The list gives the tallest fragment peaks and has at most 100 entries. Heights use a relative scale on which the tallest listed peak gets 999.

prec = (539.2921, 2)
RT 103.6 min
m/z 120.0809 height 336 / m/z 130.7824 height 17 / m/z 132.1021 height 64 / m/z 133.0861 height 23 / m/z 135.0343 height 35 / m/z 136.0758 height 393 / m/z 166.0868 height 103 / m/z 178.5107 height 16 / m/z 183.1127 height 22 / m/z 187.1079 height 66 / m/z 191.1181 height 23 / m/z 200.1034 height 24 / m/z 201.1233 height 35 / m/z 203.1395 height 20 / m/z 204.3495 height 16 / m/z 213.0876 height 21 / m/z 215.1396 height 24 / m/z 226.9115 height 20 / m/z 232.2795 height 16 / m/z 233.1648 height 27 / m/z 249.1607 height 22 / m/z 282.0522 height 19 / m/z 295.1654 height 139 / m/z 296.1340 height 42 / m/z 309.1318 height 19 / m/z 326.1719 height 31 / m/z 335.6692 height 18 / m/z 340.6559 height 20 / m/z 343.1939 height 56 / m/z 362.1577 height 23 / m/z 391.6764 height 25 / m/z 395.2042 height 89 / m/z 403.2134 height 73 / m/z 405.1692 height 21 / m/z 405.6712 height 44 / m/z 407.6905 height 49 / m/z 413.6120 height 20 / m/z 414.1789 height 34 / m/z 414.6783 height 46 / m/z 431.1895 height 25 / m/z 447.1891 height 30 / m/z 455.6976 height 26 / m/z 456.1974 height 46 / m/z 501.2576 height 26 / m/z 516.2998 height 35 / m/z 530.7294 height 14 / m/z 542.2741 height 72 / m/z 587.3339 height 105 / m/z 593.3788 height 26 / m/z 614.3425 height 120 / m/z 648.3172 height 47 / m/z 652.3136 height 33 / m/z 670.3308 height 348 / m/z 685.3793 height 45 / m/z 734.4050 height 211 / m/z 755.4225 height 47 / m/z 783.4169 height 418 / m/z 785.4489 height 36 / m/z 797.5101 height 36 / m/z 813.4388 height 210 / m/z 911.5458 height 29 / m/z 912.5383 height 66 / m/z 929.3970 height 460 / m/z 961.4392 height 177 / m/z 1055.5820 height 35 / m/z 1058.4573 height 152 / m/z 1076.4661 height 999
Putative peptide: SHAVFQIYL
Reliability: 99%
Elemental formula: C52H76N12O13 | Share of listed intensity explained: 33% | From protein: Kinesin-like protein KIF18A (KIF18A, Q8NI77) | Protein positions: 228-236 | Precursor neutral mass: 1076.570 Da
Marked peaks: 120.08 imm F | 132.10 y1+ | 136.08 imm Y | 295.17 y2+ | 296.13 b3+ | 335.67 b6++ | 395.20 b4+ | 542.27 b5+ | 670.33 b6+ | 755.42 a7+ | 783.42 b7+

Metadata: Sample source (organism): Homo sapiens. Recorded for this sample: material: primary tumor tissue (colon); clinical group: colorectal adenocarcinoma; extract: HLA class I peptides (W6/32 immunoprecipitation). The analysis was done without digesting the sample with a protease. Spectra were acquired on Orbitrap Ascend.